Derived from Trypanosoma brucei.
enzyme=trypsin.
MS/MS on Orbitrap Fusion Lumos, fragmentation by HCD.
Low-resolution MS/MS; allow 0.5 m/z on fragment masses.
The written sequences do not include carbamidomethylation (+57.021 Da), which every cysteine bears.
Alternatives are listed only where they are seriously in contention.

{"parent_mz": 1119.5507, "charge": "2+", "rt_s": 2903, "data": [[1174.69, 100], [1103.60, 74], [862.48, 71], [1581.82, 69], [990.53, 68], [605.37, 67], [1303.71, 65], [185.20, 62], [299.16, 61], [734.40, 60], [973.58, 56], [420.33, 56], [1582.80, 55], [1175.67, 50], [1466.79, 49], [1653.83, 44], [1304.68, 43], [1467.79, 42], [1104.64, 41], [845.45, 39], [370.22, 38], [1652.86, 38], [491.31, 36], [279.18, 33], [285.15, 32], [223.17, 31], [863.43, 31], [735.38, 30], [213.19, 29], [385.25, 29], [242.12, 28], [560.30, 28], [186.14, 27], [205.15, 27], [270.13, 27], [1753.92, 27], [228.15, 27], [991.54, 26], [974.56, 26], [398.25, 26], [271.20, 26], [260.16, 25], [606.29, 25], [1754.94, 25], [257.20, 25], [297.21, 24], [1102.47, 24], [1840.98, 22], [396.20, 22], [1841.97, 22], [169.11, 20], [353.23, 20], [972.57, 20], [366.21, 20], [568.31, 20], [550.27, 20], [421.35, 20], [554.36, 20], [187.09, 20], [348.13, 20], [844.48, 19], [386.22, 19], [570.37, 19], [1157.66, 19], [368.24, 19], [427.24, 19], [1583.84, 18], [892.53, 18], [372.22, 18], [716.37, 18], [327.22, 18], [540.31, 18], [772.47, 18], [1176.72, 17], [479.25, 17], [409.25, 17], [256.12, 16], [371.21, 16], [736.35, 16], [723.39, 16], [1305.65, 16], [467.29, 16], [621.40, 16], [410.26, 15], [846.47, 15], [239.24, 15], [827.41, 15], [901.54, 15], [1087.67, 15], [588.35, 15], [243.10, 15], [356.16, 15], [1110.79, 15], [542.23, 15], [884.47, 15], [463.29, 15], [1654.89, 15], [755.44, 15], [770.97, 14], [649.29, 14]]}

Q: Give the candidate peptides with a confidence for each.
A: VLGGASTADYEALQQENACLK
Estimated probability: 0.99
Other contenders: none

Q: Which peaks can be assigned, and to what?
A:
a2 185.20
b2 213.19
y2 260.16
b3 270.13
b4 327.22
b5 398.25
y3 420.33
y3 13C 421.35
b6-H2O 467.29
y4 491.31
b7-H2O 568.31
y5 605.37
y5 13C 606.29
y6-H2O 716.37
y6 734.40
y6 13C 735.38
b9 772.47
y7-H2O 844.48
y7-NH3 845.45
y7-NH3 13C 846.47
y7 862.48
y7 13C 863.43
y8-H2O 972.57
y8 990.53
y8 13C 991.54
y9 1103.60
y9 13C 1104.64
p-H2O 2+ 1110.79
y10-NH3 1157.66
y10 1174.69
y10 13C 1175.67
y11 1303.71
y11 13C 1304.68
y12 1466.79
y12 13C 1467.79
y13 1581.82
y13 13C 1582.80
y14 1652.86
y14 13C 1653.83
y15 1753.92
y15 13C 1754.94
y16 1840.98
y16 13C 1841.97

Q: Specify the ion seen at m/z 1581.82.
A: The peak at m/z 1581.82 comes from y13, that is, the last 13 residues (DYEALQQENACLK), charge 1+.

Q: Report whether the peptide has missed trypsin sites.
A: Missed cleavages: none.